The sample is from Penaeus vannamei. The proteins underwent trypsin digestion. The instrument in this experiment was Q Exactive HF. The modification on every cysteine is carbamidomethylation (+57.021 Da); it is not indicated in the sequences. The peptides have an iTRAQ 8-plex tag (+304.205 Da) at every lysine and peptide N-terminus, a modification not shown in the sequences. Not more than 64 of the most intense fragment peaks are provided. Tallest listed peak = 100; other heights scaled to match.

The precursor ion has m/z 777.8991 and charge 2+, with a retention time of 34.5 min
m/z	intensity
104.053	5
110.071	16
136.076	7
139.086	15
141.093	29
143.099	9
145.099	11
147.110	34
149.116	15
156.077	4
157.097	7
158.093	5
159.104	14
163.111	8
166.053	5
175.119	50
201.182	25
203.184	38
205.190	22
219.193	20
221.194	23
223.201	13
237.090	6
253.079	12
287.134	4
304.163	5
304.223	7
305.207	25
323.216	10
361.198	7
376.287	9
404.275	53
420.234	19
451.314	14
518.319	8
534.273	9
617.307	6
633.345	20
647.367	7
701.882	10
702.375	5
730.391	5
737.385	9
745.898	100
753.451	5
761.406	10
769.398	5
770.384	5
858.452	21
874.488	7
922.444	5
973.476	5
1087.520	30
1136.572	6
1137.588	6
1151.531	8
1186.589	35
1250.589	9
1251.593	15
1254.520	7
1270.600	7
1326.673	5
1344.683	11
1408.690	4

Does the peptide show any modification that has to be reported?
Yes, the following: oxidation on M6.

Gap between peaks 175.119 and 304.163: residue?
The gap equals 129.044 and corresponds to glutamate (E), which has a residue mass of 129.043.

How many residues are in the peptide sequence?
Number of residues: 10.

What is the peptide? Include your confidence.
VNDQLM[+15.9949]MVER
Match confidence: good, 90%
Runners-up: VNDQLMM[+15.9949]VER (speculative, 10%)

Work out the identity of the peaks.
175.119: y1+, 304.163: y2+, 534.273: y4+, 922.444: y7+, 1151.531: y9+, 404.275: b1+, 518.319: b2+, 633.345: b3+, 761.406: b4+, 874.488: b5+, 158.093: y1-NH3+, 287.134: y2-NH3+, 617.307: y5-CH4SO+, 730.391: y6-CH4SO+, 858.452: y7-CH4SO+, 973.476: y8-CH4SO+, 1087.520: y9-CH4SO+, 376.287: a1+, 745.898: precursor-CH4SO++, 769.398: precursor-NH3++, 104.053: immonium M

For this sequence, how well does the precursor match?
The m/z should be 777.8997 in theory, so the error is -0.8 ppm.

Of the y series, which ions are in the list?
y1, y2, y4, y7 and y9.

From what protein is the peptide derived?
glutamate carboxypeptidase II (C7M84_003149, A0A423TNU3), residues 666 to 675 (other genes whose proteins hold it: 2).

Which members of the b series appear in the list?
b1, b2, b3, b4 and b5.